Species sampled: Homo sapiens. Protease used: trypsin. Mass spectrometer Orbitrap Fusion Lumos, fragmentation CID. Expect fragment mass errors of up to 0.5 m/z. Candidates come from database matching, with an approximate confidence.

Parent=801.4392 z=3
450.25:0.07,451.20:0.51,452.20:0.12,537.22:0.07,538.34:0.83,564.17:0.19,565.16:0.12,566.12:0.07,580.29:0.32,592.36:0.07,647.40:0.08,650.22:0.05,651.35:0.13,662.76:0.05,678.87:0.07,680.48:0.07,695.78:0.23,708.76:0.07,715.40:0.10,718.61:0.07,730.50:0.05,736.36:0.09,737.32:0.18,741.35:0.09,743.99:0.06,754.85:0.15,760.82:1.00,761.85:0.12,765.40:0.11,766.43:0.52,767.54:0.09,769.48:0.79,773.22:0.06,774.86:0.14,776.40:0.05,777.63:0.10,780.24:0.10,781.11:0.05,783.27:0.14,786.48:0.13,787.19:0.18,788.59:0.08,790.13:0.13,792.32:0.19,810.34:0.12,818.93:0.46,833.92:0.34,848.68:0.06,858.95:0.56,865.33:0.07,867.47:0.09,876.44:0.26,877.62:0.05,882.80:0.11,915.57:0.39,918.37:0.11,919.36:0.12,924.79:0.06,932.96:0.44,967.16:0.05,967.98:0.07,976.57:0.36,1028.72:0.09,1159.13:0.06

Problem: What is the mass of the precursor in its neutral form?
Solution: 2401.296 Da; that is (m/z − 1.00728) times 3.

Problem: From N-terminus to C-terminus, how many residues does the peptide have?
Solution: 16 residues long.

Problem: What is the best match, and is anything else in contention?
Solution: (tmtpro)-SSLNVLDDNQFVDISK(tmtpro) (confidence 0.99)

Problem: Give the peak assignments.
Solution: y2 (538.34); y3 (651.35); y4 (766.43); y5 (865.33); b3 (592.36); b6 (918.37); b10^2 (695.78); b11^2 (769.48); b12^2 (818.93); b13^2 (876.44); b14^2 (932.96); b15^2 (976.57); b13-H2O^2 (867.47); a3 (564.17); y1 or a2 (451.20); y4 isotope (767.54)

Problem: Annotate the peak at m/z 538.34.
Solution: The peak at m/z 538.34 is y2: the last 2 residues (SK), charge 1+.

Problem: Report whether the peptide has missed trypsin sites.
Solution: None present.

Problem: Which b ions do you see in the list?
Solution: b3, b6, b10, b11, b12, b13, b14 and b15.